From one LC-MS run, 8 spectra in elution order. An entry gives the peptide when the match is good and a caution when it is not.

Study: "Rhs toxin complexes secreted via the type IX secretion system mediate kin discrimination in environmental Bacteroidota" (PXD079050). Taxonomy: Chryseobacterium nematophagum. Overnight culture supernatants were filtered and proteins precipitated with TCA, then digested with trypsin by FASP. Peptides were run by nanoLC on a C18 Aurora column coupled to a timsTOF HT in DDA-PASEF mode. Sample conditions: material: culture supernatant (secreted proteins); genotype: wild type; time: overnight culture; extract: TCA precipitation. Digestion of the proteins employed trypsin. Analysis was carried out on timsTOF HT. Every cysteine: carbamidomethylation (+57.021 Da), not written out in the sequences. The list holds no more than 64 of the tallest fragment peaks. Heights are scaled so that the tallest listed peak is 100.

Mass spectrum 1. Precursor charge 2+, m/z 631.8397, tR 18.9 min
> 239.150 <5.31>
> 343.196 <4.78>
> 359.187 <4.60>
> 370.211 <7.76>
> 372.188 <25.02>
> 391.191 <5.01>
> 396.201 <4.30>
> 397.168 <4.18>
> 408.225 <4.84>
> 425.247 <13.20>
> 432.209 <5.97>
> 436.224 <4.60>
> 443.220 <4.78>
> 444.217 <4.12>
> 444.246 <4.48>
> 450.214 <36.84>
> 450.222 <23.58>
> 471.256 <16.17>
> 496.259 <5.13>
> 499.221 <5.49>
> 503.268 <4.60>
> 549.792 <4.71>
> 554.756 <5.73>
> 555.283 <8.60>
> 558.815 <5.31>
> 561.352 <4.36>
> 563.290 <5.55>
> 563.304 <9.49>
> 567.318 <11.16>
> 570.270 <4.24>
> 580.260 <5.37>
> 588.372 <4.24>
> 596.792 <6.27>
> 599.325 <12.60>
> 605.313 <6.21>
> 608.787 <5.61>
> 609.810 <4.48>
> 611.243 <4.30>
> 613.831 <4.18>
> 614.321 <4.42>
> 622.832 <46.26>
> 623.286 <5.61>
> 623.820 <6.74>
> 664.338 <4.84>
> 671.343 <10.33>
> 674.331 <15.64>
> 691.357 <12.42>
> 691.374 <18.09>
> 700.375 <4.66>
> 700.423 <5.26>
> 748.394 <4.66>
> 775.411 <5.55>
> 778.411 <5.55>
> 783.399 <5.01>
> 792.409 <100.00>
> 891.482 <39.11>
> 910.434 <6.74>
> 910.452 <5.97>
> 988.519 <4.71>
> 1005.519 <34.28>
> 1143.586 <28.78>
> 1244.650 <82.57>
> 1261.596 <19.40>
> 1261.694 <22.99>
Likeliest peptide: EKNVTQIN(+0.98)TSK
Estimated confidence: 95%
Not ruled out: n/a
Annotated peaks:
m/z 343.196: int(TQI)
m/z 372.188: b3+
m/z 432.209: y4-H2O+
m/z 450.222: y4+
m/z 471.256: b4+
m/z 503.268: y9++
m/z 555.283: b5-NH3+
m/z 563.304: y5+
m/z 567.318: y10++
m/z 622.832: parent-H2O++
m/z 674.331: y6-NH3+
m/z 691.357: y6+
m/z 700.375: b6+
m/z 792.409: y7+
m/z 891.482: y8+
m/z 910.452: b8-H2O+
m/z 1005.519: y9+

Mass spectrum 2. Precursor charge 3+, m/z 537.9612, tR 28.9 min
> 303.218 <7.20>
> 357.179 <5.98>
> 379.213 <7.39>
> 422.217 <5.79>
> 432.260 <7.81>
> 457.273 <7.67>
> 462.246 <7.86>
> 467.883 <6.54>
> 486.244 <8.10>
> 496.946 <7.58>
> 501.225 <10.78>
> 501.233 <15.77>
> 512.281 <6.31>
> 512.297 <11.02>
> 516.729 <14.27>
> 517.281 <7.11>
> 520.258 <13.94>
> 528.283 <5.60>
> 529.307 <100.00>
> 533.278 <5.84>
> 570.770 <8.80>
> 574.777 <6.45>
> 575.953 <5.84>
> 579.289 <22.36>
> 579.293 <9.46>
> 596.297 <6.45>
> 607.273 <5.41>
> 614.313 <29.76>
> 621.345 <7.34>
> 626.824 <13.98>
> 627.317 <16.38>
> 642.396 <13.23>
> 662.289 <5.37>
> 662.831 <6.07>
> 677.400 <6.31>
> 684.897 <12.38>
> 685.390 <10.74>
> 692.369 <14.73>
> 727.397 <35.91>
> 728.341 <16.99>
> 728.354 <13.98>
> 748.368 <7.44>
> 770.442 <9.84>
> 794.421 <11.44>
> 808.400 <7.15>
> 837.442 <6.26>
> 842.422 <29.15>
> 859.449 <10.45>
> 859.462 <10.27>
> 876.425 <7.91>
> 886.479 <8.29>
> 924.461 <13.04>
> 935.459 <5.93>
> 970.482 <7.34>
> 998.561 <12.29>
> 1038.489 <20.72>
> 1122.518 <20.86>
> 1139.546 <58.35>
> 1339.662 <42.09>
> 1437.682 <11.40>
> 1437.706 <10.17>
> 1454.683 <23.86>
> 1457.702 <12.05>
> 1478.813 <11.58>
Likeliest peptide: N(+0.98)QKEIIDQIPEKR
Estimated confidence: 55%
Not ruled out: NQ(+0.98)KEIIDQIPEKR 40%
Annotated peaks, assuming the first:
m/z 303.218: y2+
m/z 357.179: int(IDQ)
m/z 432.260: y3+
m/z 501.233: b4+
m/z 512.281: y4-NH3+
m/z 529.307: y4+
m/z 533.278: b9-H2O++
m/z 596.297: b5-H2O+
m/z 614.313: b5+
m/z 642.396: y5+
m/z 684.897: y11++
m/z 727.397: b6+
m/z 770.442: y6+
m/z 842.422: b7+
m/z 970.482: b8+
m/z 998.561: y8+
m/z 1478.813: y12-H2O+

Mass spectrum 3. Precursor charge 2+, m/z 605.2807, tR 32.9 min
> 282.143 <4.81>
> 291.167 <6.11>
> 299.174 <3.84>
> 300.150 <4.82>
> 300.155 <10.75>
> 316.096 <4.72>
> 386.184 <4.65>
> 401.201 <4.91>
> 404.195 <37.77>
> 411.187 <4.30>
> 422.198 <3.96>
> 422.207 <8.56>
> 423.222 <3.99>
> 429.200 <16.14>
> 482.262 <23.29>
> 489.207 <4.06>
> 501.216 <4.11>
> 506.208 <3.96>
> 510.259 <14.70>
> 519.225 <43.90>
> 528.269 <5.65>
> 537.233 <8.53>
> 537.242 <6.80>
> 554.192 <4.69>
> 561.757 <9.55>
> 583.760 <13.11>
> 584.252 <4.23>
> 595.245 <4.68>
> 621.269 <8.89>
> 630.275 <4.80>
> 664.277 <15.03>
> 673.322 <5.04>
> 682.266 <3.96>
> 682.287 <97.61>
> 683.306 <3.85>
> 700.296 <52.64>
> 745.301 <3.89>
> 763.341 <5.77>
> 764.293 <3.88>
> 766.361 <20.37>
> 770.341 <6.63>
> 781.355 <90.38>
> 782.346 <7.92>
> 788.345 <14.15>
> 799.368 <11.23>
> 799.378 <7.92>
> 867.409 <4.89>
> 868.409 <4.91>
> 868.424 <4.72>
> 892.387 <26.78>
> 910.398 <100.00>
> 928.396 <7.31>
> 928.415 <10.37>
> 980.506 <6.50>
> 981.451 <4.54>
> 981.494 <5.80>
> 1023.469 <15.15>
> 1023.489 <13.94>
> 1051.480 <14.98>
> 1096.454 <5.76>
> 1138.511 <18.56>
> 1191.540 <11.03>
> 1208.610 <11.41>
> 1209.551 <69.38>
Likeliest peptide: ADIEVYD(-18.01)MSGK
Estimated confidence: 85%
Not ruled out: something unlisted 15%
Annotated peaks:
m/z 282.143: b3-H2O+
m/z 291.167: y3+
m/z 300.155: b3+
m/z 316.096: int(D(-18.01)MS)
m/z 401.201: a4+
m/z 404.195: y4-H2O+
m/z 411.187: b4-H2O+
m/z 422.207: y4+
m/z 429.200: b4+
m/z 501.216: y5-H2O+
m/z 510.259: b5-H2O+
m/z 519.225: y5+
m/z 528.269: b5+
m/z 664.277: y6-H2O+
m/z 673.322: b6-H2O+
m/z 682.287: y6+
m/z 763.341: y7-H2O+
m/z 770.341: b7-H2O+
m/z 781.355: y7+
m/z 788.345: b7+
m/z 892.387: y8-H2O+
m/z 910.398: y8+
m/z 1023.489: y9+
m/z 1138.511: y10+
m/z 1209.551: parent+

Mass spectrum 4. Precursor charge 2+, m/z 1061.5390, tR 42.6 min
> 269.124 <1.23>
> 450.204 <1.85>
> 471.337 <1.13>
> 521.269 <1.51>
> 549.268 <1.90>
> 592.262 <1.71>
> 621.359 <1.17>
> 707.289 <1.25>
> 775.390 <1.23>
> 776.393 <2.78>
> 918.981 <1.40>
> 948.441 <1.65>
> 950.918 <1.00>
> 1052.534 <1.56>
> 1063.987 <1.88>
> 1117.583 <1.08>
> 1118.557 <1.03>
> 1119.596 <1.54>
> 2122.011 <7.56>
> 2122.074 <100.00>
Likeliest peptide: GTQYVVQDLGIIKDDASN(+0.98)GK
Estimated confidence: 70%
Not ruled out: something unlisted 30%
Annotated peaks:
m/z 269.124: b3-H2O+
m/z 450.204: b4+
m/z 549.268: b5+
m/z 592.262: y6+
m/z 707.289: y7+
m/z 776.393: b7+
m/z 1052.534: parent-H2O++
m/z 1118.557: y11+
m/z 2122.074: parent+

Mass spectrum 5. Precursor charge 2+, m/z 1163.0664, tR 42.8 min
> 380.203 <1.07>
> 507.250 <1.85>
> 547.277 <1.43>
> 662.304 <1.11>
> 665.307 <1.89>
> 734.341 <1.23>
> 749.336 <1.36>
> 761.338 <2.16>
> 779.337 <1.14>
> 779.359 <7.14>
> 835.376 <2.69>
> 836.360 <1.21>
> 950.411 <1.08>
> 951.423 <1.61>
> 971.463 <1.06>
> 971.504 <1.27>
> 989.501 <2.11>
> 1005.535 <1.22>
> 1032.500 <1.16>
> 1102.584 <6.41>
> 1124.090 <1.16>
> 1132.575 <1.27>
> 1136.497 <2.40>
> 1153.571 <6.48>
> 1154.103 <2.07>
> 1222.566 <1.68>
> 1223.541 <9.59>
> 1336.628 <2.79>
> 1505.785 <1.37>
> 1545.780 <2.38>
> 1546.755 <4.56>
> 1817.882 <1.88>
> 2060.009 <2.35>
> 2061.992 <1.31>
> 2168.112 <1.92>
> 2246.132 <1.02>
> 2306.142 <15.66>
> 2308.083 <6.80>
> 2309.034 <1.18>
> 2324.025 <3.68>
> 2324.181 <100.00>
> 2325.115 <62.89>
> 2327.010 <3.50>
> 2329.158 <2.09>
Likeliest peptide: TYIETGNPLISSVNSSDADN(+0.98)VK
Estimated confidence: 90%
Not ruled out: n/a
Annotated peaks:
m/z 507.250: b4+
m/z 547.277: y5+
m/z 662.304: y6+
m/z 665.307: b6+
m/z 749.336: y7+
m/z 761.338: b7-H2O+
m/z 779.359: b7+
m/z 836.360: y8+
m/z 950.411: y9+
m/z 989.501: b9+
m/z 1102.584: b10+
m/z 1136.497: y11+
m/z 1223.541: y12+
m/z 1336.628: y13+
m/z 1546.755: y15+
m/z 2325.115: parent+

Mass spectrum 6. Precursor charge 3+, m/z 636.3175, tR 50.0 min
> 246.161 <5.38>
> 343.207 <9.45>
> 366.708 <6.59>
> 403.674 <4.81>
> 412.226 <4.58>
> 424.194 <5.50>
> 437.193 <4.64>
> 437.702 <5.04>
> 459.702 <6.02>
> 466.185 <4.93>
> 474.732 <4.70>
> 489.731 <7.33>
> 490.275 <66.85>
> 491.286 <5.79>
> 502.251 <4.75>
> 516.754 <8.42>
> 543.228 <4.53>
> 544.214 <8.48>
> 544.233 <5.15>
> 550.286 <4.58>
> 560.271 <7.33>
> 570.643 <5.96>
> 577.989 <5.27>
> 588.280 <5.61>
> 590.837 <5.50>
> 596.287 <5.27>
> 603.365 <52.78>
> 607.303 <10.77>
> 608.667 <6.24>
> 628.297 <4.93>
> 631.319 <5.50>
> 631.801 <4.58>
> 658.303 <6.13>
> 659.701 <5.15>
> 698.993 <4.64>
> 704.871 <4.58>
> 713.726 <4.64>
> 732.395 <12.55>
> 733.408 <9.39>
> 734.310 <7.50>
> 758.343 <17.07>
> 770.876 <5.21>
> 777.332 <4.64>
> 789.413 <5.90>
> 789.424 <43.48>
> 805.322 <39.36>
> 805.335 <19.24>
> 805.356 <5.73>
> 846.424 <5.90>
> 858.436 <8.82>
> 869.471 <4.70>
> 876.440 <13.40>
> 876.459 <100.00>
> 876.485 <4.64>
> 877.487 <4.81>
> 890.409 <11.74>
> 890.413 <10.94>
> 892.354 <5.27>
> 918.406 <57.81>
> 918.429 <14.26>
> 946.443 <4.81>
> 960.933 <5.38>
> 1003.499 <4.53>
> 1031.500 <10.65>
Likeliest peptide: AYGHNFN(+0.98)LLSGEIFPAR
Estimated confidence: 60%
Not ruled out: AYGHN(+0.98)FNLLSGEIFPAR 35%
Annotated peaks, assuming the first:
m/z 343.207: y3+
m/z 366.708: y6++
m/z 459.702: b8++
m/z 490.275: y4+
m/z 543.228: b5+
m/z 588.280: b11++
m/z 603.365: y5+
m/z 732.395: y6+
m/z 777.332: a7+
m/z 789.424: y7+
m/z 805.322: b7+
m/z 858.436: y8-H2O+
m/z 876.459: y8+
m/z 890.413: a8+
m/z 918.406: b8+
m/z 1003.499: a9+
m/z 1031.500: b9+

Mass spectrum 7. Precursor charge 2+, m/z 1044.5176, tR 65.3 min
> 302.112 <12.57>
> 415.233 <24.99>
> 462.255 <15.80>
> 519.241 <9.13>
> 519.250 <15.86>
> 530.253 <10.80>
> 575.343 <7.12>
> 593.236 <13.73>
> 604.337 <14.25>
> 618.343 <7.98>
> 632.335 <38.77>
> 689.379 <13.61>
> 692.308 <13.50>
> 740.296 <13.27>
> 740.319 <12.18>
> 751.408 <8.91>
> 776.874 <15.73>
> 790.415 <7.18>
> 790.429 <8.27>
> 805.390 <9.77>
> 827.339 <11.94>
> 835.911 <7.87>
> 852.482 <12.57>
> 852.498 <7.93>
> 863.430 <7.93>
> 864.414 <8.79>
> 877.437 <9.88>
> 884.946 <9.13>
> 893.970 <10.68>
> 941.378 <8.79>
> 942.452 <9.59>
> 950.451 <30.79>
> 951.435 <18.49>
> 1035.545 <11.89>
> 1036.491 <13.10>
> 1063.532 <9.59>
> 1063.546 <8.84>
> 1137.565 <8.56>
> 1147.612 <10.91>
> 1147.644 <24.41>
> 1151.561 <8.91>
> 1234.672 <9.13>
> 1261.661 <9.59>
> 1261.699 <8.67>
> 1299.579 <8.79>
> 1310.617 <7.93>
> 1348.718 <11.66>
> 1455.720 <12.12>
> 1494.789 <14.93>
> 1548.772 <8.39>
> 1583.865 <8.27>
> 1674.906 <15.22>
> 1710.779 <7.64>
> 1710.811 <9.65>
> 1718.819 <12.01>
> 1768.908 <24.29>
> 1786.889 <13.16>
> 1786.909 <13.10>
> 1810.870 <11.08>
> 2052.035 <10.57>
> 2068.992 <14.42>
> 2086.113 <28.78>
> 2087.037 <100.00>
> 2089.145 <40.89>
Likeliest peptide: N(+0.98)WYQFSNPFLTNLDLSK
Estimated confidence: 95%
Not ruled out: n/a
Annotated peaks:
m/z 302.112: b2+
m/z 462.255: y4+
m/z 575.343: y5+
m/z 593.236: b4+
m/z 689.379: y6+
m/z 740.296: b5+
m/z 790.429: y7+
m/z 827.339: b6+
m/z 884.946: y15-H2O++
m/z 893.970: y15++
m/z 941.378: b7+
m/z 1147.644: y10+
m/z 1261.661: y11+
m/z 1348.718: y12+
m/z 1768.908: y15-H2O+
m/z 1786.909: y15+

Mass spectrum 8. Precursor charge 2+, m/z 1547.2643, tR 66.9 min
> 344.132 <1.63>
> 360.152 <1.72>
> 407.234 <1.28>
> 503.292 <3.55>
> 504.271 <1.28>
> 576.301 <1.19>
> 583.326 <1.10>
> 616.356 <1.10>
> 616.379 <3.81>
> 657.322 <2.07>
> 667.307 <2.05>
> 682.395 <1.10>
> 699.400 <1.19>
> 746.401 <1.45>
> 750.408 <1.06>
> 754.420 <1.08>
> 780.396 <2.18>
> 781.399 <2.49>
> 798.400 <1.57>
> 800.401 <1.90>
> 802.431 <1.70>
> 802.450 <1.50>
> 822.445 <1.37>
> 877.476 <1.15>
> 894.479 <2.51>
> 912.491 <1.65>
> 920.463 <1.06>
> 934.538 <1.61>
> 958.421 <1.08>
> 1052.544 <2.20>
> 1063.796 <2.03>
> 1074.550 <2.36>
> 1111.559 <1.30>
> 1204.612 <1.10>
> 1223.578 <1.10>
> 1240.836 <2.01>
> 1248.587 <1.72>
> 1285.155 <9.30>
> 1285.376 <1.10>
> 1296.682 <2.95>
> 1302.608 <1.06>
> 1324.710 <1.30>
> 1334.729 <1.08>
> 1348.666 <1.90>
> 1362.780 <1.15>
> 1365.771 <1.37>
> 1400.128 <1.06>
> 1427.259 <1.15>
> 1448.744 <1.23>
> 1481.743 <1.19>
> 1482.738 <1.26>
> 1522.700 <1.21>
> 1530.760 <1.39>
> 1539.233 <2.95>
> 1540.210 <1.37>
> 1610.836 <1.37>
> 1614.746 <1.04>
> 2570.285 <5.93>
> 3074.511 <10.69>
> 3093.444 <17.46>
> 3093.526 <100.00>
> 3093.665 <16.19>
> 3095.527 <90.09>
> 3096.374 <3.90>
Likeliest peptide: SVTFYSILGTQVANYTVNMNSGEINIEK picked at isotope +1
Estimated confidence: 40%
Not ruled out: SVTFYSILGTQVAN(+0.98)YTVNMNSGEINIEK 30%; something unlisted 30%
Annotated peaks, assuming the first:
m/z 616.356: y5+
m/z 667.307: b6-H2O+
m/z 780.396: b7-H2O+
m/z 781.399: b7-H2O+ M+1
m/z 798.400: b7+
m/z 802.431: y7+
m/z 1204.612: y22++
m/z 1248.587: y11+
m/z 1296.682: b12+
m/z 1481.743: b14+
m/z 1482.738: b14+ M+1